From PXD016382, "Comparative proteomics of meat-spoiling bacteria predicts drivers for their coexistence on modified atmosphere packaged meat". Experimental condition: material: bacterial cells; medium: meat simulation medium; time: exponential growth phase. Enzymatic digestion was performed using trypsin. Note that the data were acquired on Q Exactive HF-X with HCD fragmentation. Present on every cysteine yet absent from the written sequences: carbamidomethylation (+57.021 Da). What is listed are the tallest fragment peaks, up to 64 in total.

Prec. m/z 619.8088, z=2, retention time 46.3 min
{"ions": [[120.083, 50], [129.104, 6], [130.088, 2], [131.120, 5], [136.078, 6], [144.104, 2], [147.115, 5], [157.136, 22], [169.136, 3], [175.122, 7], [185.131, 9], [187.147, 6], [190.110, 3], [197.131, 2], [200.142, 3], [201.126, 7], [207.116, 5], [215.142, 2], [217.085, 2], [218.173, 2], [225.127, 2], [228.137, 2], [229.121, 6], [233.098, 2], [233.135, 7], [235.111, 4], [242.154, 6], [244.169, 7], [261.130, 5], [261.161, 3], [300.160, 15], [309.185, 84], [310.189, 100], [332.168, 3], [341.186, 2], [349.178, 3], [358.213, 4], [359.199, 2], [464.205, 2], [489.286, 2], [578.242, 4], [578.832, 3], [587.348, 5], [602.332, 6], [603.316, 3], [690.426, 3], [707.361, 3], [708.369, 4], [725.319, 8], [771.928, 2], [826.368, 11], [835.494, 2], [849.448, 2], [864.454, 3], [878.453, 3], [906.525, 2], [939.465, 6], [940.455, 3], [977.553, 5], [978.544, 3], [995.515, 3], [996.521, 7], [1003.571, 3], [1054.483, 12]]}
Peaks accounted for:
147.115	y1 +K
349.178	y3 +SD
464.205	y4 +D
725.319	y6 +FN
826.368	y7 +T
1054.483	y9 +DL
185.131	b2 +AL
300.160	b3 +D
129.104	y1-H2O
130.088	y1-NH3
157.136	a2
120.083	F immonium
First choice: ALDLTFNDSDK
Match confidence: high
Formula: C53H83N13O21
Calculated monoisotopic mass: 1237.5826 Da
Error: +16.5 ppm
Backbone bonds with an ion: 7 of 10
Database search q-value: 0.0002
Protein: Shikimate kinase (aroK, A0A1D2KQ33)
Organism: Brochothrix thermosphacta
Precursor neutral mass: 1237.603 Da
Residues the ladder does not order: A1-L2, F6-N7, S9-D10